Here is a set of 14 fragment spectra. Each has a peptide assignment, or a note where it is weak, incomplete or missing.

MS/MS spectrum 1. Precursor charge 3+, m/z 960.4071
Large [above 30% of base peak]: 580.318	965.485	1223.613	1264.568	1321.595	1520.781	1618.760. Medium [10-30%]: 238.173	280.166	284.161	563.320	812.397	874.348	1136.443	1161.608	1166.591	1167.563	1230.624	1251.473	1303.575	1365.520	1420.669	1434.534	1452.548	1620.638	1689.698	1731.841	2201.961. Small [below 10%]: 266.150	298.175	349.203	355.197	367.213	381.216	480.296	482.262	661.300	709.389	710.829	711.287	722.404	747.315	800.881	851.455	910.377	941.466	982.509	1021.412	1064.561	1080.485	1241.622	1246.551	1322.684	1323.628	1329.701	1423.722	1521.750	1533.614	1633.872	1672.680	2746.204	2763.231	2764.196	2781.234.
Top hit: DSGQWHYFDDNSVS[+79.9663]PVNENQIESK[+4.0251]
Assignment confidence: 99%
Matched intensity: 28%
Backbone bonds with an ion: 17 of 23
Matched peaks: {"y2": 238.173, "y3-H2O": 349.203, "y3": 367.213, "y4": 480.296, "b6": 711.287, "y6": 722.404, "y7": 851.455, "b7": 874.348, "y8": 965.485, "b8": 1021.412, "y9": 1064.561, "b9": 1136.443, "y10": 1161.608, "y11-H3PO4": 1230.624, "y20++": 1246.551, "b10": 1251.473, "y12-H3PO4": 1329.701, "b11": 1365.520, "b12-H2O": 1434.534, "b12": 1452.548, "b13-H2O": 1533.614, "b14-H3PO4": 1620.638, "y23-H2O": 2746.204, "y23": 2764.196}

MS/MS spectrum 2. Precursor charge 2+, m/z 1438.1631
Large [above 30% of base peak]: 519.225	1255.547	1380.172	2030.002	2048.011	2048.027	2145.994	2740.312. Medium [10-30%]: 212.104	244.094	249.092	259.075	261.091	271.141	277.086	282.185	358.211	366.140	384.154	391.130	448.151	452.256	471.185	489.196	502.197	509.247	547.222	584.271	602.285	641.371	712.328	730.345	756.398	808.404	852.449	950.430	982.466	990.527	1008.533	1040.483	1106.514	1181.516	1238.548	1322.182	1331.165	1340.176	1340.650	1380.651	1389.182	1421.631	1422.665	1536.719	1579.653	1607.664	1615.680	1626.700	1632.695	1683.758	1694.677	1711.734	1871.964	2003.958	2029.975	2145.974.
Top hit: SGTQDIQPGPLFNNNADGVATDITS[+79.9663]TR[+6.0201]
Assignment confidence: 65%
Also possible: SGTQDIQPGPLFNNNADGVATDIT[+79.9663]STR[+6.0201], probability 20%
Matched peaks for the first candidate: {"int. ADG": 244.094, "y2": 282.185, "int. PLF": 358.211, "y4-H3PO4": 452.256, "b5-H2O": 471.185, "b5": 489.196, "b6-H2O": 584.271, "b6": 602.285, "b7-H2O": 712.328, "b7": 730.345, "y8-H3PO4": 852.449, "y8": 950.430, "y10-H3PO4": 1008.533, "y10": 1106.514, "prec-H3PO4++": 1389.182, "y14-H3PO4": 1422.665, "y15-H3PO4": 1536.719, "y20-H3PO4": 2048.011, "y20": 2145.994}

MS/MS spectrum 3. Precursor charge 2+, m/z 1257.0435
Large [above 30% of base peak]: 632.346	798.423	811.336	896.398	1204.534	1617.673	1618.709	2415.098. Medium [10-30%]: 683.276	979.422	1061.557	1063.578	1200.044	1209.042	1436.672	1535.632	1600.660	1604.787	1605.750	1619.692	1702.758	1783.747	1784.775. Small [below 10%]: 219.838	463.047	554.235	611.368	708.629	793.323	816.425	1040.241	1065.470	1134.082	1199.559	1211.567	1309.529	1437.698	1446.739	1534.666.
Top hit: GSGHSQEQPAPQPSGGDPS[+79.9663]PPQER[+6.0201]
Assignment confidence: 90%
Matched intensity: 62%
Backbone bonds with an ion: 7 of 23
Matched peaks: {"b6": 554.235, "y5": 632.346, "b7": 683.276, "b8-H2O": 793.323, "y7-H3PO4": 798.423, "b8": 811.336, "y7": 896.398, "b10": 979.422, "b12": 1204.534, "y12-H3PO4": 1211.567, "y14-H3PO4": 1436.672, "y14": 1534.666, "b17-NH3": 1600.660, "y16-H3PO4": 1604.787, "b17": 1617.673, "y16": 1702.758, "b19-H3PO4": 1783.747}

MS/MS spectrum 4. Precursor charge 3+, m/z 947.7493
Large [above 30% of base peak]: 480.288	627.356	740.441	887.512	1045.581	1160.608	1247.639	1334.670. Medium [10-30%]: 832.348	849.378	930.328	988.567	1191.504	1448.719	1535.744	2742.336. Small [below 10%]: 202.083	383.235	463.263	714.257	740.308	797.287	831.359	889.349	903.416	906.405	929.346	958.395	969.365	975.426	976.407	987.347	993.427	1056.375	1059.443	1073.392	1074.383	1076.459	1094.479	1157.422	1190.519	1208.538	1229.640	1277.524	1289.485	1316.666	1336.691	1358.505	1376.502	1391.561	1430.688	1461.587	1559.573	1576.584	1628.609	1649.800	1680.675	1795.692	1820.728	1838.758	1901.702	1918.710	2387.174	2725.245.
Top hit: QGS[+79.9663]R[+6.0201]ESTDGSTNSNSSDGTFIFPTTR[+6.0201]
Assignment confidence: 65%
Also possible: QGSR[+6.0201]ES[+79.9663]TDGSTNSNSSDGTFIFPTTR[+6.0201], probability 30%
Matched peaks for the first candidate: {"int. NS": 202.083, "y3": 383.235, "y4-NH3": 463.263, "y4": 480.288, "y5": 627.356, "b6-NH3": 714.257, "y6": 740.441, "b8-H3PO4": 849.378, "y7": 887.512, "b9-H3PO4": 906.405, "b8-H2O": 929.346, "b8-NH3": 930.328, "b19-NH3++": 969.365, "b9-NH3": 987.347, "y8": 988.567, "b10-H3PO4": 993.427, "y9": 1045.581, "b10-H2O": 1073.392, "b10-NH3": 1074.383, "b11-H3PO4": 1094.479, "y10": 1160.608, "y11": 1247.639, "b12-NH3": 1289.485, "y12-H2O": 1316.666, "y12": 1334.670, "b13-NH3": 1376.502, "y13": 1448.719, "y14": 1535.744, "y15": 1649.800}

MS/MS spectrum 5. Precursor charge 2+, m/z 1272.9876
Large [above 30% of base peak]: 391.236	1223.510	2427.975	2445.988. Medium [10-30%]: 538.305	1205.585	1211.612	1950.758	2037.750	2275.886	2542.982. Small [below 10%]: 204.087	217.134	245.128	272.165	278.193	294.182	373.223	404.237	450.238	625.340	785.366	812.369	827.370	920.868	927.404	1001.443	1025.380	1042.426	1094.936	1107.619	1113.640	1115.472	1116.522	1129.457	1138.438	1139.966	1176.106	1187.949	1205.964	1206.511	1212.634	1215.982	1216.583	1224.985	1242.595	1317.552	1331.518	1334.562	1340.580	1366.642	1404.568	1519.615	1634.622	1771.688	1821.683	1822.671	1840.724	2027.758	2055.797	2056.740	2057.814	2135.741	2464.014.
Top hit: AVSGYQS[+79.9663]HDDSSDNSEC[+57.0215]SFPFK picked at isotope +1
Assignment confidence: 95%
Matched intensity: 47%
Backbone bonds with an ion: 12 of 21
Matched peaks: {"int. FP-CO": 217.134, "int. FP": 245.128, "y2": 294.182, "y3-H2O": 373.223, "y3": 391.236, "y4": 538.305, "y5": 625.340, "y6": 785.366, "b8-H3PO4": 812.369, "y16-H3PO4++": 920.868, "b9-H3PO4": 927.404, "y8": 1001.443, "b9": 1025.380, "b10-H3PO4": 1042.426, "y19-H3PO4++": 1094.936, "y9": 1115.472, "b11-H3PO4": 1129.457, "y20-H3PO4++": 1138.438, "prec-H3PO4++": 1223.510, "y11": 1317.552, "b13-H3PO4": 1331.518, "y12": 1404.568, "y13": 1519.615, "y14": 1634.622, "y15": 1771.688, "b17-H3PO4": 1821.683, "b17-H3PO4 isotope": 1822.671, "y16-H3PO4": 1840.724, "b19-H3PO4": 2055.797, "b19-H2O": 2135.741, "y20-H3PO4": 2275.886}

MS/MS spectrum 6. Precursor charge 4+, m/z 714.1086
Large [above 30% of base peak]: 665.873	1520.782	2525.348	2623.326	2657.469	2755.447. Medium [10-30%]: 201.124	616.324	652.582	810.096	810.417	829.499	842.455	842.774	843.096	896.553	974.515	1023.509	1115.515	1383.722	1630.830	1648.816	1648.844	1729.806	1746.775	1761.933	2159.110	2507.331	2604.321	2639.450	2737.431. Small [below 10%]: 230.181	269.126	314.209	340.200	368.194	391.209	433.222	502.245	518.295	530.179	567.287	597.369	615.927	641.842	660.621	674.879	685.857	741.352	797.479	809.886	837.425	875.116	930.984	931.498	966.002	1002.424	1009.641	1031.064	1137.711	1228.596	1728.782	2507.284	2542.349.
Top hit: K[+4.0251]PPGNVISVIQHTNS[+79.9663]LSR[+6.0201]PNS[+79.9663]FER[+6.0201]
Assignment confidence: 20%
Also possible: K[+4.0251]PPGNVISVIQHT[+79.9663]NSLSR[+6.0201]PNS[+79.9663]FER[+6.0201], probability 20%; K[+4.0251]PPGNVISVIQHTNSLS[+79.9663]R[+6.0201]PNS[+79.9663]FER[+6.0201], probability 15%; K[+4.0251]PPGNVISVIQHT[+79.9663]NS[+79.9663]LSR[+6.0201]PNSFER[+6.0201], probability 15%
Matched peaks for the first candidate: {"b2": 230.181, "int. PGN": 269.126, "int. PGNV": 368.194, "b6": 597.369, "y12-H3PO4++": 741.352, "b8": 797.479, "y13-H3PO4++": 809.886, "b9": 896.553, "b10": 1009.641, "y17-H3PO4++": 1023.509, "y18-H3PO4": 2159.110, "y23-H3PO4": 2623.326}

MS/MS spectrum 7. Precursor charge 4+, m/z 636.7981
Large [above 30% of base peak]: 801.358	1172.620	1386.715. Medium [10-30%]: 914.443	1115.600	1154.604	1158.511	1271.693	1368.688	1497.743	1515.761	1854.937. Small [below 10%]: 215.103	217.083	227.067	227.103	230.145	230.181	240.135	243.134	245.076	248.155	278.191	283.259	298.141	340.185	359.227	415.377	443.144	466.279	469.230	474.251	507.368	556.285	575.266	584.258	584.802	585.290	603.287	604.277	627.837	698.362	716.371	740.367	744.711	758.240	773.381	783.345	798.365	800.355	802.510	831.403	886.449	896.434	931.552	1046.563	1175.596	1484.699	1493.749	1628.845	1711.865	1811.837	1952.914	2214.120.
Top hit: unassigned

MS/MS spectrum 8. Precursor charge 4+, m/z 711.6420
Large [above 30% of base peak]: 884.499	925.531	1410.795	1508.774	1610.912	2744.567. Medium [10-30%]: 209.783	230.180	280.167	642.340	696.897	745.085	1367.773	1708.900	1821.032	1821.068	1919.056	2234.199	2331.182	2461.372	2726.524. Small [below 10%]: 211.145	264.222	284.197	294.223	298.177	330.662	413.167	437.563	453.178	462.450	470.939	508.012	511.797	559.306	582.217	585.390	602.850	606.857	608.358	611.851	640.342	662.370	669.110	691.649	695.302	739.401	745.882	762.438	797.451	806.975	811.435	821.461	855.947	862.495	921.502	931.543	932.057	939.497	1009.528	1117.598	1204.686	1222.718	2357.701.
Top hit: LGLPK[+4.0251]PEGEPLSLPTPR[+6.0201]S[+79.9663]PSDR[+6.0201]ELR[+6.0201]
Assignment confidence: 85%
Matched intensity: 67%
Backbone bonds with an ion: 11 of 24
Matched peaks: {"int. LP": 211.145, "int. PK[+4.0251]": 230.180, "int. PLS-H2O": 280.167, "b3": 284.197, "y2": 294.223, "int. PLS": 298.177, "int. PEGE": 413.167, "y10+++": 437.563, "b10++": 511.797, "y4": 585.390, "b12-H2O++": 602.850, "y10-H3PO4++": 606.857, "b12++": 611.851, "y16+++": 640.342, "int. PK[+4.0251]PEGE": 642.340, "y12-H2O++": 745.882, "y13-H3PO4++": 762.438, "b16-H2O++": 806.975, "y13++": 811.435, "y15-H3PO4++": 862.495, "y7": 884.499, "b9": 925.531, "b18-H3PO4++": 931.543, "b12-H2O": 1204.686, "b12": 1222.718, "y12-H3PO4": 1410.795, "y12": 1508.774, "y14-H3PO4": 1610.912, "y14": 1708.900, "y16-H3PO4": 1821.032, "y16": 1919.056, "y20": 2331.182}

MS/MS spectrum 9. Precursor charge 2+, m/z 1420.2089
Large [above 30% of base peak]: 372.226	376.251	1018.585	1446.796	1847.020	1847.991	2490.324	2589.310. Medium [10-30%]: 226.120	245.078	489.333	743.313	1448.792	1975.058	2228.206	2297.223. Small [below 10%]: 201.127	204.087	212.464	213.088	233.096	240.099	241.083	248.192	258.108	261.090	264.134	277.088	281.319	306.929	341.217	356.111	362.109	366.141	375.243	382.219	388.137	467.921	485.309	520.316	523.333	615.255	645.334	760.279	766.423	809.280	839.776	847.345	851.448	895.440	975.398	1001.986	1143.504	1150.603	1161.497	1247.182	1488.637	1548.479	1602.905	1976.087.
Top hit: YSPPS[+79.9663]PGVQPFGVPLSMPPVMAAALSR[+6.0201]
Assignment confidence: 65%
Also possible: YS[+79.9663]PPSPGVQPFGVPLSMPPVMAAALSR[+6.0201], probability 25%
Matched peaks for the first candidate: {"int. QP": 226.120, "b2-H2O": 233.096, "y5": 523.333, "int. PPS[+79.9663]PGV": 615.255, "b8-H2O": 847.345, "b9-H3PO4": 895.440, "b9-H2O": 975.398, "y10": 1018.585, "y14": 1446.796, "y16": 1602.905, "y18": 1847.020, "y19": 1975.058, "y22": 2228.206, "y23-H3PO4": 2297.223, "y25": 2589.310}

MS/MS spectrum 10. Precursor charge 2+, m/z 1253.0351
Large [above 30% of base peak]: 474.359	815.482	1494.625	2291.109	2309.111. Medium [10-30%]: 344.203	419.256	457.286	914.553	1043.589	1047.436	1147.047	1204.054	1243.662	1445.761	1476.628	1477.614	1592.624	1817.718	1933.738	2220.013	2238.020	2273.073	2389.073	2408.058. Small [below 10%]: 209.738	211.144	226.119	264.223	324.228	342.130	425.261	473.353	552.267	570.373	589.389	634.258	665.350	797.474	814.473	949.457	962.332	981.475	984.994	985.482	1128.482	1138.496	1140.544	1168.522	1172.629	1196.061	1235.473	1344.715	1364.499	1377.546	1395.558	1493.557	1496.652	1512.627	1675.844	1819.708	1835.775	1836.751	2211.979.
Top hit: VSGDS[+79.9663]S[+79.9663]HTETTAEEVPEDPLLK[+4.0251]
Assignment confidence: 35%
Also possible: VS[+79.9663]GDS[+79.9663]SHTETTAEEVPEDPLLK[+4.0251], probability 30%; VS[+79.9663]GDSS[+79.9663]HTETTAEEVPEDPLLK[+4.0251], probability 25%
Matched peaks for the first candidate: {"b3-H2O": 226.119, "y2": 264.223, "int. PLL": 324.228, "int. PED": 342.130, "y4": 474.359, "int. PEDPL": 552.267, "y5": 589.389, "int. PEDPLL": 665.350, "y7-H2O": 797.474, "y7": 815.482, "y8": 914.553, "b9-H3PO4": 962.332, "y9": 1043.589, "y10": 1172.629, "prec-H3PO4++": 1204.054, "b12-H3PO4": 1235.473, "y11": 1243.662, "y12": 1344.715, "b13-H3PO4": 1364.499, "y13": 1445.761, "b14-H3PO4": 1493.557, "b15-H3PO4": 1592.624, "y15": 1675.844, "b18-H3PO4": 1933.738}

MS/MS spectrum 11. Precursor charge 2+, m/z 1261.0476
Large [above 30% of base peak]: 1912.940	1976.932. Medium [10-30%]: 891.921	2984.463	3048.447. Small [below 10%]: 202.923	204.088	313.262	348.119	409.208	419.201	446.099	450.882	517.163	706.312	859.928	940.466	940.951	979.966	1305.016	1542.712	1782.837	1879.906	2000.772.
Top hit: unassigned

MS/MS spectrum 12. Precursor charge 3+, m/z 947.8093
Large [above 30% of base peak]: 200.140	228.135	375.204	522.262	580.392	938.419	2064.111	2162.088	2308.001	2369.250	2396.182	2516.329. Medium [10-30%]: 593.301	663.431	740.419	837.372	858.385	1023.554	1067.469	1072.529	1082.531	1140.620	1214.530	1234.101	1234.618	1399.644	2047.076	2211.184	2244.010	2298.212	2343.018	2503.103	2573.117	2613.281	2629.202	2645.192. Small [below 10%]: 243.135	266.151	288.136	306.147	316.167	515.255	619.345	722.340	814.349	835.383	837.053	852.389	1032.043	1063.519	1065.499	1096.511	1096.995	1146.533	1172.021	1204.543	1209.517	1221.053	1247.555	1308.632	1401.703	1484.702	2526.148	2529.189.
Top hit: NLFASFPTEESSINYTFK[+4.0251]T[+79.9663]PEK[+4.0251]AK[+4.0251]
Assignment confidence: 65%
Matched peaks: {"a2": 200.140, "b2": 228.135, "int. FAS-H2O": 288.136, "int. FAS": 306.147, "b3": 375.204, "y5": 580.392, "y6-H3PO4": 663.431, "b19-H3PO4++": 1082.531, "y18-H3PO4": 2064.111, "y18": 2162.088, "y19-H3PO4": 2211.184, "b19-H2O": 2244.010, "y20-H3PO4": 2298.212, "y21-H3PO4": 2369.250, "y20": 2396.182, "y22-H3PO4": 2516.329}

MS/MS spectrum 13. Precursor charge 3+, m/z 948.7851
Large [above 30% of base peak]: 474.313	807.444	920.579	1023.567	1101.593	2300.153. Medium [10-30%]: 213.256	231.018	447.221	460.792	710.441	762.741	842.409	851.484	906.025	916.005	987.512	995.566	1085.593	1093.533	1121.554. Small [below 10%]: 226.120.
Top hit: ISYT[+79.9663]PPES[+79.9663]PVPSYASSTPLHVPVPR[+6.0201]
Assignment confidence: 35%
Also possible: IS[+79.9663]YTPPES[+79.9663]PVPSYASSTPLHVPVPR[+6.0201], probability 20%
Matched peaks for the first candidate: {"b4-H3PO4": 447.221, "y8++": 460.792, "y4": 474.313, "y6": 710.441, "y15++": 807.444, "y8": 920.579, "y20-NH3++": 1093.533, "y21-H3PO4++": 1101.593, "y21": 2300.153}

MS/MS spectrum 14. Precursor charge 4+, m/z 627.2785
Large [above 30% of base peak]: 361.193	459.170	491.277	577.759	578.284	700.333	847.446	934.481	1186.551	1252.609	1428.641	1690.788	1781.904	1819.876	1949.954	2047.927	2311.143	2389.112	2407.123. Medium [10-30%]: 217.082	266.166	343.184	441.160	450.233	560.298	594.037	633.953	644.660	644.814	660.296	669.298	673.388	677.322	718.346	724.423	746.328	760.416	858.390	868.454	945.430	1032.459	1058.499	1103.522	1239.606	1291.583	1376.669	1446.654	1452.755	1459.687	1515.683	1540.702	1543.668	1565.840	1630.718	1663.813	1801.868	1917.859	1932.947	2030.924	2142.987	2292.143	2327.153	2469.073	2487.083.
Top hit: ER[+6.0201]S[+79.9663]PR[+6.0201]PQSFC[+57.0215]HSSSIS[+79.9663]PQDK[+4.0251]
Assignment confidence: 95%
Matched intensity: 45%
Backbone bonds with an ion: 8 of 19
Matched peaks: {"y2": 266.166, "b3-H3PO4": 361.193, "b3-H2O": 441.160, "b3": 459.170, "y4": 491.277, "y5-H3PO4": 560.298, "b10-H2O++": 660.296, "b10++": 669.298, "y6-H3PO4": 673.388, "b5-H2O": 700.333, "b5": 718.346, "y7-H3PO4": 760.416, "y8-H3PO4": 847.446, "y7": 858.390, "y9-H3PO4": 934.481, "y8": 945.430, "y9": 1032.459, "b10-H3PO4": 1239.606, "b11-H3PO4": 1376.669, "b12-H2O": 1543.668, "y15-H3PO4": 1690.788, "b16-H3PO4": 1917.859, "y17-H3PO4": 1949.954, "y17-NH3": 2030.924, "y17": 2047.927}

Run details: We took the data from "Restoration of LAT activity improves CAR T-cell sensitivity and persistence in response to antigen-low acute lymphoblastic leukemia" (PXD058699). Organism of origin: Homo sapiens. Digestion was done with trypsin. MS/MS acquired on Q Exactive HF-X. The software merged each recognised isotope cluster into one peak at charge 1.